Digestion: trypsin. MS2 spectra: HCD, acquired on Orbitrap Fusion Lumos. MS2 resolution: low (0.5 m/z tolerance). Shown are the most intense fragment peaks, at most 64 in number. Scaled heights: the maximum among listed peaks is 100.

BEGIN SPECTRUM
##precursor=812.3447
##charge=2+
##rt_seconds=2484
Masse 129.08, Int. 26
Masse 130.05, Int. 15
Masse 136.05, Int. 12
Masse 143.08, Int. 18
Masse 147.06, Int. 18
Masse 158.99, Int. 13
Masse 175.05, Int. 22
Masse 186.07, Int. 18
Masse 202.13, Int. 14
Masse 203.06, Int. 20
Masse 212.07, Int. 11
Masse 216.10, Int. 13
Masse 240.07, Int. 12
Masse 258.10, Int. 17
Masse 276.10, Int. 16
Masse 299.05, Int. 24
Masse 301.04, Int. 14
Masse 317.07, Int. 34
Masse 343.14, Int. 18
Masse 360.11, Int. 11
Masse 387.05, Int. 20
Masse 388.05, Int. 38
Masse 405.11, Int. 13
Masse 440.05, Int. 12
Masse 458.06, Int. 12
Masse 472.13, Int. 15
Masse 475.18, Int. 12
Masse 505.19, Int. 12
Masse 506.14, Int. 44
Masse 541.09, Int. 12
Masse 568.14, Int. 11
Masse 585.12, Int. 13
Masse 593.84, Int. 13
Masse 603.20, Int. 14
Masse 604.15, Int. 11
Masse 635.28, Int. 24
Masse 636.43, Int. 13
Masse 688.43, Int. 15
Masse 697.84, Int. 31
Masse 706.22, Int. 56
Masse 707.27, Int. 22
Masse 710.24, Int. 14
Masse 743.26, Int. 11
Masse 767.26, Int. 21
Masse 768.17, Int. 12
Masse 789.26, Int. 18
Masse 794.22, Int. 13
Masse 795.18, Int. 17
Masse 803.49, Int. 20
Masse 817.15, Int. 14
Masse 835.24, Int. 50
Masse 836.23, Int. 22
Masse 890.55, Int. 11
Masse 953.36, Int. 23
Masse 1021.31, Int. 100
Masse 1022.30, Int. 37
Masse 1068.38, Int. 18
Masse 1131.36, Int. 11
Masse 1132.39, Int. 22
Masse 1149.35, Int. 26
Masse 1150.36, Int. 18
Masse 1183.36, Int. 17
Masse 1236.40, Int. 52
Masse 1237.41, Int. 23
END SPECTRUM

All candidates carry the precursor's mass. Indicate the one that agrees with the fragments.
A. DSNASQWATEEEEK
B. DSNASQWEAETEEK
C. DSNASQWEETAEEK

B.

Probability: 0.99
Matched peaks: 1021.31 y_8 | 706.22 y_6 | 1236.40 y_10 | 835.24 y_7 | 506.14 y_4 | 388.05 b_4 | 1022.30 y_8 M+1 | 317.07 b_3 | 1149.35 y_9 | 129.08 y_1-H2O | 299.05 b_3-H2O | 635.28 y_5 | 1237.41 y_10 M+1 | 1132.39 y_9-NH3 | 707.27 y_6 M+1 | 175.05 a_2 | 836.23 y_7 M+1 | 803.49 prec-H2O++ | 203.06 b_2 | 387.05 y_3-H2O | 147.06 y_1 | 789.26 b_7 | 1150.36 y_9 M+1 | 258.10 y_2-H2O | 276.10 y_2 | 603.20 b_6 | 158.99 imm(W) | 585.12 b_6-H2O | 636.43 y_5 M+1 | 405.11 y_3 | 475.18 b_5 | 458.06 b_5-NH3 | 360.11 a_4 | 1131.36 y_9-H2O